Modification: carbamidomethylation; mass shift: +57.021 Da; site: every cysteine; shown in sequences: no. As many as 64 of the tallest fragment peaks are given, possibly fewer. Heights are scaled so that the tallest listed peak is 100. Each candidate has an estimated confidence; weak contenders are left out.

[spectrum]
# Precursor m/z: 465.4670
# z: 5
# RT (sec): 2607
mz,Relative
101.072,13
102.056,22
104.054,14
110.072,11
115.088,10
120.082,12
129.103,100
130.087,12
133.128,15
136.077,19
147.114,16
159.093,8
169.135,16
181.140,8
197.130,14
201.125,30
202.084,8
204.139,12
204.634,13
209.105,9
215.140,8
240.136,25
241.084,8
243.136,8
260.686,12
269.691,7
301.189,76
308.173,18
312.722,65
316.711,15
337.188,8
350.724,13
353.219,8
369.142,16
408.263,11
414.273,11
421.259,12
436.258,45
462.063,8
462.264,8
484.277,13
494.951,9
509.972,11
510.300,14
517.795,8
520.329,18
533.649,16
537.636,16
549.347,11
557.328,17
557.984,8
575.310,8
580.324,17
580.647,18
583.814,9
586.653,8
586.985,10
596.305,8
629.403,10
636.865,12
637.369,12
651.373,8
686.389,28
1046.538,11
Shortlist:
* QKPVLEEQVIKESDASKIPGK: 90%
Modified residues: none
Molecular formula: C102H175N27O34
Mass error: +8.2 ppm
Intensity explained: 43%
Backbone bonds with an ion: 9 of 20
Protein match: Kinectin (KTN1, Q86UP2)
Position in protein: 121-141
Taxon: Homo sapiens
Stretches of unproven order: Q1-L5, E6-V9, K11-D14, S16-K17
Matched peaks:
101.072  a1
102.056  immonium E
129.103  y1-H2O
130.087  y1-NH3
147.114  y1
204.139  y2
240.136  b2-NH3
301.189  y3
337.188  b3-NH3
350.724  y7++
414.273  y4
436.258  b4-NH3
462.063  p-NH3^5
462.264  p-NH3^5 13C
549.347  b5-NH3
580.324  y11++
586.653  y16+++
586.985  y16+++ 13C
629.403  y6
636.865  y12++
637.369  y12++ 13C

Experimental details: The sample under study is from Homo sapiens. Triplex SILAC-labelled cells treated with DMSO or lenalidomide; lysates digested, either anti-K-ε-GG (diGly) peptide enrichment or whole proteome; basic reversed-phase fractionation; LC-MS/MS on Q Exactive. The sample: extract: whole proteome; method: triplex SILAC (light/medium/heavy), basic reversed-phase fractionation, Q Exactive; silac mix: light DMSO, medium lenalidomide 1 uM, heavy lenalidomide 10 uM; fraction: 20. The proteins were cleaved with trypsin. The experiment used HCD for fragmentation.